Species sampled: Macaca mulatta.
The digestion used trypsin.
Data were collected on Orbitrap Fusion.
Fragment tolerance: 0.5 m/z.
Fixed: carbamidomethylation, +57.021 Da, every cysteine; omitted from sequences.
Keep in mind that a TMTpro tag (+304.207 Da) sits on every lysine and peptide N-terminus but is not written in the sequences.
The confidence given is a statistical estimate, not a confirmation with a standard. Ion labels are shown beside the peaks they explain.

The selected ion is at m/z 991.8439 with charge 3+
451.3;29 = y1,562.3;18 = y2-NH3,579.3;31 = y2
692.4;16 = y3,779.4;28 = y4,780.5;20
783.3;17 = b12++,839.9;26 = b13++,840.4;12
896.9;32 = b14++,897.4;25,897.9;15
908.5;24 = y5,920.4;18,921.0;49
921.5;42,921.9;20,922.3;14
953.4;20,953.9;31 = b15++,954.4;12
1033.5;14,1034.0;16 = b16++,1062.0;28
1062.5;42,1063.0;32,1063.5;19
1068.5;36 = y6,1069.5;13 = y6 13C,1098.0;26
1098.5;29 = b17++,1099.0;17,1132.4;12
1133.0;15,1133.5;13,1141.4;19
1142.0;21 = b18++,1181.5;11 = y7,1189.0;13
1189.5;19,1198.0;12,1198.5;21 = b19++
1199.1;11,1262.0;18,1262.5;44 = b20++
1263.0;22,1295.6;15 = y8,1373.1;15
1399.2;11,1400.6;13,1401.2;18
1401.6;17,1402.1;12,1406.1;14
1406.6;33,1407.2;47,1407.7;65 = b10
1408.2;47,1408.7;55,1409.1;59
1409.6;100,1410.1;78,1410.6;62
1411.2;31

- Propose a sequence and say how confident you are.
  GEMSRPGEVCSALNLCESLQK, 99%

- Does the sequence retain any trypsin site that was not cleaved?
  Count: 0.

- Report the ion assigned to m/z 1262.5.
  m/z 1262.5 = b20++; the first 20 residues (GEMSRPGEVCSALNLCESLQ), charge 2+.

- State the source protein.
  Prosaposin (EGK_19750, G7N278), residues 123 to 143 (other genes whose proteins hold it: 1).